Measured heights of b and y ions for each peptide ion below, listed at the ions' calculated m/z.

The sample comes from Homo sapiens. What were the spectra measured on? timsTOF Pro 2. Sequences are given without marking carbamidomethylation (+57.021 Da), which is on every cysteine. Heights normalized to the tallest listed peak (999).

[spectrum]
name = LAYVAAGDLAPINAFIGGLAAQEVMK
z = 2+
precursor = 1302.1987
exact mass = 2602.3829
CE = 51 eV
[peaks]
348.192: 294 b3
377.222: 147 y3
447.260: 162 b4
506.264: 397 y4
518.297: 338 b5
589.334: 705 b6
646.356: 147 b7
705.360: 309 y6
761.383: 323 b8
776.397: 294 y7
874.467: 382 b9
945.504: 808 b10
946.503: 162 y9
1003.524: 162 y10
1263.677: 661 y12
1340.721: 147 b14
1448.757: 162 y14
1658.893: 999 y16

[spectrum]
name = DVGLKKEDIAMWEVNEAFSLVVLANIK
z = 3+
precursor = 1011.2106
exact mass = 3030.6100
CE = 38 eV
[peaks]
374.240: 554 y3
445.277: 413 y4
513.303: 119 b5
558.361: 999 y5
657.429: 445 y6
693.858: 803 b12 2+
756.498: 261 y7
758.379: 293 b13 2+
807.913: 337 b14 2+
864.935: 250 b15 2+
869.582: 554 y8
916.501: 239 y16 2+
929.456: 652 b16 2+
956.614: 261 y9
964.975: 261 b17 2+
1017.540: 966 y18 2+
1038.509: 717 b18 2+
1069.589: 228 b10
1103.682: 586 y10
1138.567: 445 b20 2+
1174.719: 282 y11
1188.101: 391 b21 2+
1200.629: 109 b11
1237.635: 500 b22 2+
1294.177: 554 b23 2+
1303.762: 109 y12
1329.696: 782 b24 2+
1417.805: 271 y13
1443.260: 608 b26 2+
1515.751: 261 b13

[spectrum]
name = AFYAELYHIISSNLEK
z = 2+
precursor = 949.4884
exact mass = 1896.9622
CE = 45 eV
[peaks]
382.176: 264 b3
389.239: 126 y3
453.213: 344 b4
503.282: 873 y4
582.256: 299 b5
590.314: 574 y5
677.346: 586 y6
695.340: 333 b6
790.430: 815 y7
858.403: 448 b7
903.515: 310 y8
995.462: 425 b8
1040.573: 999 y9
1108.546: 115 b9
1203.637: 264 y10
1221.630: 827 b10
1316.721: 264 y11
1445.763: 276 y12
1516.801: 241 y13
1622.821: 264 b14

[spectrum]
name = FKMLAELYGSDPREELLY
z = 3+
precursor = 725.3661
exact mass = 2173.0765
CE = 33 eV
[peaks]
276.171: 506 b2
295.165: 999 y2
407.211: 856 b3
520.295: 182 b4
527.276: 272 b9 2+
591.332: 156 b5
666.334: 402 y5
671.320: 389 y11 2+
720.375: 791 b6
822.436: 610 y6
833.459: 130 b7
883.925: 143 b15 2+
884.444: 130 y15 2+
919.488: 519 y7
940.467: 675 b16 2+
996.522: 337 b8
997.009: 415 b17 2+
1053.544: 597 b9
1121.547: 584 y9
1178.569: 545 y10
1255.603: 584 b11
1341.632: 143 y11

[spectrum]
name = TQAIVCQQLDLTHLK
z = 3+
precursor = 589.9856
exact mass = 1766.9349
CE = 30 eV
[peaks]
230.114: 383 b2
301.151: 816 b3
397.256: 882 y3
414.235: 666 b4
498.303: 982 y4
513.303: 749 b5
611.388: 733 y5
628.327: 866 y10 2+
673.334: 816 b6
677.861: 383 y11 2+
726.414: 999 y6
839.499: 183 y7
929.451: 183 b8
967.557: 200 y8

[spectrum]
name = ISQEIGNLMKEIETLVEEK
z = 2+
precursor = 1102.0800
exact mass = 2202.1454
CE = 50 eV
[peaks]
276.155: 333 y2
405.198: 653 y3
458.225: 546 b4
504.266: 999 y4
571.309: 146 b5
617.350: 559 y5
718.398: 346 y6
742.373: 146 b7
847.441: 320 y7
855.457: 972 b8
960.525: 133 y8
1089.567: 373 y9
1243.635: 733 b11
1348.703: 146 y11
1356.719: 493 b12
1632.851: 293 y14

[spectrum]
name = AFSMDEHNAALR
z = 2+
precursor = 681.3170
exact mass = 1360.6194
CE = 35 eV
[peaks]
219.113: 285 b2
288.203: 95 y2
306.145: 285 b3
359.240: 79 y3
430.277: 325 y4
437.185: 436 b4
544.320: 476 y5
552.212: 476 b5
681.379: 999 y6
810.422: 246 y7
818.314: 174 b7
925.449: 507 y8
1056.489: 198 y9
1074.431: 182 b10
1143.521: 476 y10

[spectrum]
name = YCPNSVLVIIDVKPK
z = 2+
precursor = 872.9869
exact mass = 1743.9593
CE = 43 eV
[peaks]
244.166: 280 y2
324.101: 360 b2
372.261: 599 y3
471.329: 626 y4
535.197: 160 b4
586.356: 999 y5
622.229: 333 b5
699.440: 706 y6
721.297: 320 b6
812.524: 266 y7
834.381: 626 b7
911.592: 546 y8
933.450: 146 b8
1024.677: 653 y9
1046.534: 173 b9
1123.745: 519 y10
1210.777: 360 y11
1324.820: 599 y12
1421.873: 653 y13